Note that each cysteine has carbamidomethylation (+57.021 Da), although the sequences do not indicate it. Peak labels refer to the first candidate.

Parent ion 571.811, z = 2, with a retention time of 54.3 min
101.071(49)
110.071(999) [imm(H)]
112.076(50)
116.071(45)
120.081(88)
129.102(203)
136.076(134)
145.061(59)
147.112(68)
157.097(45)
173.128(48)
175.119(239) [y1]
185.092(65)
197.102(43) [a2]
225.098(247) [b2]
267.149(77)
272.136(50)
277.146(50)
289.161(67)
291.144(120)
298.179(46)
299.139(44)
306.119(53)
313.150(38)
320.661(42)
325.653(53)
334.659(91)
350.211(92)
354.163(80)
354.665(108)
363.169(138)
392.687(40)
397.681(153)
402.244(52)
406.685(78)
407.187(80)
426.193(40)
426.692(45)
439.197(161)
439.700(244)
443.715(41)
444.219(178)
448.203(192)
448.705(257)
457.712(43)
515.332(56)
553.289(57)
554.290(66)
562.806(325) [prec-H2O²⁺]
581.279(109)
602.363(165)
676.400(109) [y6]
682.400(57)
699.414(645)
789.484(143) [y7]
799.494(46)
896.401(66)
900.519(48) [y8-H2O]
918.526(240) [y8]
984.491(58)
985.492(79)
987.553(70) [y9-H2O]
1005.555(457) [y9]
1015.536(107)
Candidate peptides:
1. HSELSTVTLR (confidence 99%)
Chemical formula: C48H83N15O17 | Monoisotopic mass: 1141.6091 Da | Intensity explained: 36% | Bonds covered: 5 of 9 | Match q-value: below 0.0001 | Order not fixed by the main ion series: S5-L9

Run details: The sample is from Mus musculus. Sample conditions: genotype: wild type; material: forebrain; extract: integral membrane fraction (carbonate-extracted); time: adult. Proteins were proteolysed with trypsin.